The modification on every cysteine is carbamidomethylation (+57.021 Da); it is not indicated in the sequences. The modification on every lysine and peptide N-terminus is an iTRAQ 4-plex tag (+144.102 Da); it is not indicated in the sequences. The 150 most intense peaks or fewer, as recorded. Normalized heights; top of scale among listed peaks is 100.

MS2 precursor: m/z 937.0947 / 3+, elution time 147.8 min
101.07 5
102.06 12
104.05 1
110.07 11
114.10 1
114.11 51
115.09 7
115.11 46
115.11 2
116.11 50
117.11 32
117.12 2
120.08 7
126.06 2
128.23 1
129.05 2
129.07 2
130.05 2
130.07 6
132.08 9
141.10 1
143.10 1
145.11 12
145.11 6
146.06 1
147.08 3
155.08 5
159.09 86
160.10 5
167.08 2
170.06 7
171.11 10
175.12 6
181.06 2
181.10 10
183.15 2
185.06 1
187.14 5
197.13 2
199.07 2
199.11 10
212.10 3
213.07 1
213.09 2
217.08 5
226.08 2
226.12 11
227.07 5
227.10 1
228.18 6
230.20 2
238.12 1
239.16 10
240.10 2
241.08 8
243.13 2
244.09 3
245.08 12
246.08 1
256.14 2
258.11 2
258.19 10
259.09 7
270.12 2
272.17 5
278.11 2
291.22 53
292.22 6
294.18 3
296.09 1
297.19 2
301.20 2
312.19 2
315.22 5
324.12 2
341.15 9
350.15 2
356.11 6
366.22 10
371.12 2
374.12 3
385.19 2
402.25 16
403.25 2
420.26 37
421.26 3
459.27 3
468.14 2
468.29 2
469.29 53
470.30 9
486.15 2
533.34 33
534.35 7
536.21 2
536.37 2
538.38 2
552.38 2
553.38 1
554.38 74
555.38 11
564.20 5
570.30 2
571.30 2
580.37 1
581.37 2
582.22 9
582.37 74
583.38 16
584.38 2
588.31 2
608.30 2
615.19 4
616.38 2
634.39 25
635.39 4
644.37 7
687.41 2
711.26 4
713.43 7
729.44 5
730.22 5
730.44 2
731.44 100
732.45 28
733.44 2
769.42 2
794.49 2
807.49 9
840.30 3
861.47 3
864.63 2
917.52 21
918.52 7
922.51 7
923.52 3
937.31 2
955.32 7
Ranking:
#1 LGPGLPQDGS[Phospho]DEEDEEWPTLEK - 99%
Modifications: phosphorylation on S10; Calculated mass: 2808.2623 Da; Protein: Bystin (Bysl, O54825); Location: 88-109; Order not fixed by the main ion series: P3-G4, P6-Q7, G9-D14
Explained peaks:
- 101.07: Q immonium
- 102.06: E immonium
- 114.10: tag reporter
- 114.11: tag reporter
- 115.11: tag reporter
- 115.11: tag reporter
- 116.11: tag reporter
- 117.11: tag reporter
- 117.12: tag reporter
- 145.11: intact tag
- 155.08: internal-GP
- 159.09: W immonium
- 160.10: W immonium 13C
- 171.11: internal-GL
- 181.10: internal-PT-H2O
- 199.11: internal-PT
- 212.10: internal-GPG
- 217.08: internal-DE-CO
- 226.12: internal-PQ
- 227.07: internal-DE-H2O
- 230.20: a1
- 241.08: internal-EE-H2O
- 243.13: internal-LE
- 244.09: internal-QD
- 245.08: internal-DE
- 246.08: internal-DE 13C
- 258.19: b1
- 259.09: internal-EE
- 291.22: y1
- 292.22: y1 13C
- 294.18: internal-PTL-H2O
- 312.19: internal-PTL
- 315.22: b2
- 341.15: internal-PQD
- 356.11: internal-DEE-H2O
- 366.22: y5^2+
- 374.12: internal-DEE
- 385.19: internal-WPT
- 402.25: y2-H2O
- 403.25: y2-H2O 13C
- 420.26: y2
- 421.26: y2 13C
- 459.27: y6^2+
- 469.29: b4
- 470.30: b4 13C
- 533.34: y3
- 534.35: y3 13C
- 554.38: a5
- 555.38: a5 13C
- 582.37: b5
- 583.38: b5 13C
- 584.38: b5 13C2
- 588.31: y8^2+
- 608.30: internal-PGLPQD
- 616.38: y4-H2O
- 634.39: y4
- 635.39: y4 13C
- 713.43: y5-H2O
- 731.44: y5
- 732.45: y5 13C
- 733.44: y5 13C2
- 807.49: b7
- 917.52: y6
- 918.52: y6 13C
- 922.51: b8
- 923.52: b8 13C

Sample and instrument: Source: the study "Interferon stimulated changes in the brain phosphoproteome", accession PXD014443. Organism(s): Mus musculus. Experimental condition: material: primary astrocytes; extract: singly phosphorylated peptides; fraction: 2. Proteins were proteolysed with trypsin. Source instrument: Q Exactive.